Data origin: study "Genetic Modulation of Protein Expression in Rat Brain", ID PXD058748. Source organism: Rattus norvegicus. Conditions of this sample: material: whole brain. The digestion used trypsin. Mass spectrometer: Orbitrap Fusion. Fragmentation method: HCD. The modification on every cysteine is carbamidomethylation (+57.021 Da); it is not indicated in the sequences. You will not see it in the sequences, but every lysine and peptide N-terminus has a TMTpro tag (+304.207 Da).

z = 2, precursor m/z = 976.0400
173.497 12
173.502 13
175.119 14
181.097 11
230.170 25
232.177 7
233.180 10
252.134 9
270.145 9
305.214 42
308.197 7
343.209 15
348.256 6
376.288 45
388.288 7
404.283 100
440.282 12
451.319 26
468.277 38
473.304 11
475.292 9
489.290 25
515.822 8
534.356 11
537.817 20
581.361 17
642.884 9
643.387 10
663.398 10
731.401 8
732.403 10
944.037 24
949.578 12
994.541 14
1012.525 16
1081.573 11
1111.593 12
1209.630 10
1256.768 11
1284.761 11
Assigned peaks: {"451.319": "y1", "468.277": "b1", "581.361": "b2", "1012.525": "b6", "1111.593": "b7", "534.356": "y2-CH4SO", "663.398": "y3-CH4SO", "440.282": "a1", "944.037": "prec-CH4SO++", "305.214": "tag ion"}
Peptide: YITNTDVLEM[Oxidation]K, 99%
Mods: oxidation on M10
Precursor mass error: +1.3 ppm
Bonds covered: 5 of 10
Source protein: Transmembrane emp24 domain-containing protein 5 (Tmed5, Q6AXN3)
Location: 142-152
Residues whose order the peaks leave open: T3-D6, L8-M10